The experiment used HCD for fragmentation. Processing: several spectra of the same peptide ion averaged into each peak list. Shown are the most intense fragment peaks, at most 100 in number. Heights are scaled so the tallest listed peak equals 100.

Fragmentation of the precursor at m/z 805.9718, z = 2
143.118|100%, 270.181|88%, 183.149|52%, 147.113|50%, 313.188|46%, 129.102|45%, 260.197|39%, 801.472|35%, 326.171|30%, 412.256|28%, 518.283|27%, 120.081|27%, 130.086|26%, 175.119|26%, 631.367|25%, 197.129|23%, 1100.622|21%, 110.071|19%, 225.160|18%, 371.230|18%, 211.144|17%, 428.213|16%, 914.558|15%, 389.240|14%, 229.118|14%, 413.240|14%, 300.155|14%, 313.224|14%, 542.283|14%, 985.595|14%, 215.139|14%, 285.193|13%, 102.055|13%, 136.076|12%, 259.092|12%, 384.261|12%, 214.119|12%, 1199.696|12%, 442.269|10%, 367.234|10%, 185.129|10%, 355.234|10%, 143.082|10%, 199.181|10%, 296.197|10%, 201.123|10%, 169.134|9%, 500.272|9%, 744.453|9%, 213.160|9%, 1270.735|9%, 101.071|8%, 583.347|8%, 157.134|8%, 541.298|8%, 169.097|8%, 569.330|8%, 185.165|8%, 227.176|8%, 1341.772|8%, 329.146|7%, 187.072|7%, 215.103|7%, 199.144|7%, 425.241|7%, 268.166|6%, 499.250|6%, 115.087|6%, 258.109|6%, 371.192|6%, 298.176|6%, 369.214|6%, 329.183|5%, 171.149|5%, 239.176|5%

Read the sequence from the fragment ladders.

A precursor at m/z 805.9718 with charge 2+ means a neutral mass of 1609.929 Da.

Here is the y series, read from the C-terminus and starting from water plus a proton (19.018):
y1 147.113: +128.095 = K
y2 260.197: +113.084 = L/I
y3 389.240: +129.043 = E
y4 518.283: +129.043 = E
y5 631.367: +113.084 = L/I
y6 744.453: +113.086 = L/I
y7 801.472: +57.019 = G
y8 914.558: +113.086 = L/I
y9 985.595: +71.037 = A
y10 1100.622: +115.027 = D
y11 1199.696: +99.074 = V
y12 1270.735: +71.039 = A
y13 1341.772: +71.037 = A
Subtract the last y ion from the whole peptide (MH+): 269.16 = an unresolved gap

b series | from N-terminus | start H+ (1.007):
b 270.181: +269.174 = a mass that would fit L/I + R
b 412.256: +142.075 = perhaps A + A

So far the sequence reads [gap 269.174]AAVDALGLLEELK, with masses in place of the unread parts. Each L may be isoleucine.

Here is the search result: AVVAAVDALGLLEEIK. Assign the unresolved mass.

269.174 = AVV (calculated 269.174)
Whole peptide: calculated 1609.929 Da, measured 1609.929.

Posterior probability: 99%
Peak identities: y1 +K at 147.113; y2 +I at 260.197; y3 +E at 389.240; y4 +E at 518.283; y5 +L at 631.367; y6 +L at 744.453; y7 +G at 801.472; y8 +L at 914.558; y9 +A at 985.595; y10 +D at 1100.622; y11 +V at 1199.696; y12 +A at 1270.735; y13 +A at 1341.772; b3 +AVV at 270.181; b5 +AA at 412.256; y1-H2O at 129.102; y1-NH3 at 130.086; y3-H2O at 371.230; y4-H2O at 500.272; a2 at 143.118; a5 at 384.261; internal AA-CO at 115.087; internal AA at 143.082; internal AL-CO at 157.134; internal VV-CO at 171.149; internal AL at 185.129; internal DA at 187.072; internal VV at 199.144; internal LL-CO at 199.181; internal VD at 215.103; internal LL at 227.176; internal EE at 259.092; internal DAL at 300.155; internal ALGL at 355.234; internal GLLE at 413.240; immonium E at 102.055